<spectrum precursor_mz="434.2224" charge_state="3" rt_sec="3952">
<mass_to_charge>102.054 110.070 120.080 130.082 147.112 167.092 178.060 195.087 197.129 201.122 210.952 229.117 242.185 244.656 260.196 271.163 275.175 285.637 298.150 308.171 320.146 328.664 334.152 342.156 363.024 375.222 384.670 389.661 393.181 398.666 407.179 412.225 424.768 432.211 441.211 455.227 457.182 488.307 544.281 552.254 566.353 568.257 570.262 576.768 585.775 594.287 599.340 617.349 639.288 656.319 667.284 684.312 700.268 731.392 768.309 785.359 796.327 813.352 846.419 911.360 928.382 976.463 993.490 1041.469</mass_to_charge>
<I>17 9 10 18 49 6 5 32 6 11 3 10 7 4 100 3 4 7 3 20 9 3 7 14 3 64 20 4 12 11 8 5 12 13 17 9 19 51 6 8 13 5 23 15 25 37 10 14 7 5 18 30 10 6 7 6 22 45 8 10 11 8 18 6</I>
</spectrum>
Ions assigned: immonium E 102.054 | immonium H 110.070 | immonium F 120.080 | y1 147.112 | internal-GH-CO 167.092 | internal-GH 195.087 | internal-ID-CO 201.122 | internal-ID 229.117 | y2-H2O 242.185 | y4²⁺ 244.656 | y2 260.196 | b5²⁺ 285.637 | b3 308.171 | internal-GHF 342.156 | y3 375.222 | b7-NH3²⁺ 398.666 | b7²⁺ 407.179 | internal-GHFD 457.182 | y4 488.307 | b5-H2O 552.254 | b5 570.262 | y10-NH3²⁺ 585.775 | y10²⁺ 594.287 | y5-H2O 599.340 | y5 617.349 | b6-NH3 667.284 | b6 684.312 | y6 731.392 | a7 785.359 | b7-NH3 796.327 | b7 813.352 | y7 846.419 | y8-NH3 976.463 | y8 993.490 | b9 1041.469
Best hit: IGHFDNEIDIK [0.99]
Mods: none | Intensity explained: 75% | Bonds covered: 9 of 10 | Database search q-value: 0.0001 | Measured neutral mass: 1299.645 Da | Termini: one end was not made by the enzyme | Order not shown by the fragments: G2-H3

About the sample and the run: Peptides were generated by digestion with trypsin. Spectra were acquired on LTQ Orbitrap Elite.